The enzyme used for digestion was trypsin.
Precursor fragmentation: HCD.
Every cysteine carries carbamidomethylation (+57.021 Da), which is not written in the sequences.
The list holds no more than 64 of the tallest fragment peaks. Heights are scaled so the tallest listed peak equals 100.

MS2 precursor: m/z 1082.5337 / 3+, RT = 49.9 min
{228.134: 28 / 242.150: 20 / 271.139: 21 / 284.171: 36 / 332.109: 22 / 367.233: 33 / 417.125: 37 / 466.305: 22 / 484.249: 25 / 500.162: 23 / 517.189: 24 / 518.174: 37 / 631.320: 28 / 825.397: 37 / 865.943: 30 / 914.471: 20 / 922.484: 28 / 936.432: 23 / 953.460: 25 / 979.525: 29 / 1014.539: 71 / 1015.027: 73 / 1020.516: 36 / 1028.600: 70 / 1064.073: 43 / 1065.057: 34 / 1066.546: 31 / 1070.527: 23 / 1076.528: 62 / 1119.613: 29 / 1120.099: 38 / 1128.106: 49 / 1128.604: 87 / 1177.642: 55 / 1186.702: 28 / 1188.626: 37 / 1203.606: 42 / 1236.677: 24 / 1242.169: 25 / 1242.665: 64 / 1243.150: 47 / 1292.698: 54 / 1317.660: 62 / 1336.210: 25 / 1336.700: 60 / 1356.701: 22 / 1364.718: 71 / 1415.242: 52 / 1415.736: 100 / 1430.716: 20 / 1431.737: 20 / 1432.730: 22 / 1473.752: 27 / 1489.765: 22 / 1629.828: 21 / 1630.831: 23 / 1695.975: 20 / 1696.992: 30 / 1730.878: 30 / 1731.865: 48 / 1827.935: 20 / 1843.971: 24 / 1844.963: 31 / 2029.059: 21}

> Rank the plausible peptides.
DAN[Deamidated]DTGSTEVQVALLTAQINHLQGHFAEHK
Probability correct: 90%

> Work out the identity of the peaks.
228.134: internal VQ
242.150: internal QI
284.171: y2
332.109: internal N[Deamidated]DT
417.125: b4
484.249: y4
500.162: b5-H2O
518.174: b5
631.320: y5
825.397: y7
865.943: y15 2+
922.484: y16 2+
936.432: y8-NH3
953.460: y8
1014.539: y18 2+
1020.516: y28 3+
1064.073: y19 2+
1066.546: y9
1076.528: p-H2O 3+
1119.613: y20-NH3 2+
1128.106: y20 2+
1128.604: y20 2+ iso1
1177.642: y21 2+
1203.606: y10
1242.169: y22 2+
1242.665: y22 2+ iso1
1292.698: y23 2+
1317.660: y11
1336.210: y24 2+
1336.700: y24 2+ iso1
1364.718: y25 2+
1415.242: y26 2+
1415.736: y26 2+ iso1
1430.716: y12
1629.828: y14
1630.831: y14 iso1
1730.878: y15
1843.971: y16
1844.963: y16 iso1